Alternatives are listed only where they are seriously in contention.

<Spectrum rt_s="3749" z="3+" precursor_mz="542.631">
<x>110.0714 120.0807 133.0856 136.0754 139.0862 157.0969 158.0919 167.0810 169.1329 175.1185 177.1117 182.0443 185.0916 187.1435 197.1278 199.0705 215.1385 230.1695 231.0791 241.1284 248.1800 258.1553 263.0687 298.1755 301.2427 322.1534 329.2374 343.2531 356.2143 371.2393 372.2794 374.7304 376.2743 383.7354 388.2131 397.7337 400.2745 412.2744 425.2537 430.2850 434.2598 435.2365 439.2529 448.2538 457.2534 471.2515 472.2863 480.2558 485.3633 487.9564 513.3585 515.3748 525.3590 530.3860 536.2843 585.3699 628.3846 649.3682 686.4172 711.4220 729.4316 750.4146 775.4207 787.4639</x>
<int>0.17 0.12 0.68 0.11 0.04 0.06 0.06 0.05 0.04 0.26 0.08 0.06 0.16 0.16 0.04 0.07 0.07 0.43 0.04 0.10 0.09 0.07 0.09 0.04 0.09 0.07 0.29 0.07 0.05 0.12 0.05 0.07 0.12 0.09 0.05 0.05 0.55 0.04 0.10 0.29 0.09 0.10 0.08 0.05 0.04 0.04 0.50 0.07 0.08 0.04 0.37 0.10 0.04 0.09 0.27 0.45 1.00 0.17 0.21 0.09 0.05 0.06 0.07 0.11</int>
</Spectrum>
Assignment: (+229.16)-VALDM(+15.99)TTLTIM(+15.99)R
Probability: 99%
Modified residues: a TMT 6/10/11-plex tag on the N-terminus, oxidation on M5 and oxidation on M11
Formula: C66[13C]4H125N16[15N]O22S2
Share of listed intensity explained: 59%
Backbone bonds with an ion: 11 of 11
Neutral mass: 1624.871 Da
Order not shown by the fragments: none
What each peak is: 158.0919 = y1-NH3+, 175.1185 = y1+, 230.1695 = intact tag, 258.1553 = y2-CH4SO+, 301.2427 = a1+, 322.1534 = y2+, 329.2374 = b1+, 371.2393 = y3-CH4SO+, 372.2794 = a2+, 400.2745 = b2+, 435.2365 = y3+, 472.2863 = y4-CH4SO+, 485.3633 = a3+, 513.3585 = b3+, 536.2843 = y4+, 585.3699 = y5-CH4SO+, 628.3846 = b4+, 649.3682 = y5+, 686.4172 = y6-CH4SO+, 711.4220 = b5-CH4SO+, 750.4146 = y6+, 775.4207 = b5+, 787.4639 = y7-CH4SO+

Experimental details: This one is from Mus musculus. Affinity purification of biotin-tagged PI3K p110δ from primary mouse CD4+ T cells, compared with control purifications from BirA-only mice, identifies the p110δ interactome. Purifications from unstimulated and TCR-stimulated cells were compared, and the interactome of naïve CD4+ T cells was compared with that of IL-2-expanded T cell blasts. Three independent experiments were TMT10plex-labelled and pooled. The digestion used trypsin. Acquisition details: instrument Q Exactive Plus, fragmentation HCD.